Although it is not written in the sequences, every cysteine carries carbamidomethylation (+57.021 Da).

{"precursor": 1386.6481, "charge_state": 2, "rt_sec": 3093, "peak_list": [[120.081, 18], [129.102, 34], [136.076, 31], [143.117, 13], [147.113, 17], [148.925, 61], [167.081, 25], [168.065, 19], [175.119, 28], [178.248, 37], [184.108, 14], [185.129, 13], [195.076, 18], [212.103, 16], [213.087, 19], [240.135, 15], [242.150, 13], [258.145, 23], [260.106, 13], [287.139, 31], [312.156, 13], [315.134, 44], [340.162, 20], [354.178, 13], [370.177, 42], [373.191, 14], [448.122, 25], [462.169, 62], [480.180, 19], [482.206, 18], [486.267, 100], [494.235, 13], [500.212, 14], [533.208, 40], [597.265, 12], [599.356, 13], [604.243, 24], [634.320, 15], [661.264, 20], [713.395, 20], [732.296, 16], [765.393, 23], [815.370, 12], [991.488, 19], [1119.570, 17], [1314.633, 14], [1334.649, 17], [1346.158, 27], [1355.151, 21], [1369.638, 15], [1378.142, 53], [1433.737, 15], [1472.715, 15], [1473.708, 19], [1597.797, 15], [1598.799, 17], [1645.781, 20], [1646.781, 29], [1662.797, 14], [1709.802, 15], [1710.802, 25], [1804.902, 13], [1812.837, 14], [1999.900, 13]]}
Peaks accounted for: 175.119 y(1), 260.106 b(2), 373.191 b(3), 500.212 b(5)-NH3, 765.393 y(7), 1334.649 y(12)-CH4SO, 1378.142 parent-NH3^2, 1709.802 y(15), 1710.802 y(15)+i
Putative peptide: QMLSGIQGM[+15.9949]TPDVQNMM[+15.9949]LSSIATMR [20%]; or QMLSGIQGM[+15.9949]TPDVQNM[+15.9949]MLSSIATMR [20%]; or QMLSGIQGM[+15.9949]TPDVQNM[+15.9949]MLSSLATMR [20%]
Precursor neutral mass: 2771.282 Da

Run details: The biological material was derived from Prevotella intermedia ATCC 25611 = DSM 20706. Sample details: strain: ATCC 25611. Protein cleavage by trypsin. The data come from Orbitrap Fusion Lumos.